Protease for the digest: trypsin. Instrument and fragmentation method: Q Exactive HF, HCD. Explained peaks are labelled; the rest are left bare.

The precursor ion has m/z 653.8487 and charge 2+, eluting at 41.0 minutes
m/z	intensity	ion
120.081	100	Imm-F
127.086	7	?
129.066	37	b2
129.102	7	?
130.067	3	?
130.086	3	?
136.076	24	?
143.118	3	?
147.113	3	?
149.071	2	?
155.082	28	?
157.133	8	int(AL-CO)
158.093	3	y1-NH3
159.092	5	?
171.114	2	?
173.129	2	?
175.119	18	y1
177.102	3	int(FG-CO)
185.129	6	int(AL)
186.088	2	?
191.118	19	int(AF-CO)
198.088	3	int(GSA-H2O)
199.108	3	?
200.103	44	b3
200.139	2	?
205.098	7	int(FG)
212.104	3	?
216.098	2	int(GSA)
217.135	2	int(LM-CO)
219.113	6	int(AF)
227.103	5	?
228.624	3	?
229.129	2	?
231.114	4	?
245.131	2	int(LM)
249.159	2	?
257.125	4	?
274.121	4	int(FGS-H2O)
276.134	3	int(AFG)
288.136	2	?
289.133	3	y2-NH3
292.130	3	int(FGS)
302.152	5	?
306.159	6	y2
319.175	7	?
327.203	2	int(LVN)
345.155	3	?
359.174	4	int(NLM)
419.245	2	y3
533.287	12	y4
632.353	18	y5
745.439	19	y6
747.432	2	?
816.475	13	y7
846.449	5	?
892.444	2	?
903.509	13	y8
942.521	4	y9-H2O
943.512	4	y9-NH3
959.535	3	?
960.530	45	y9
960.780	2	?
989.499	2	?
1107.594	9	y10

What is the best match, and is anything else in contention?
GAAFGSALVNLMR (confidence 99%)

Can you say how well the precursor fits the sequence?
Calculated m/z 653.8504 implies an error of -2.7 ppm.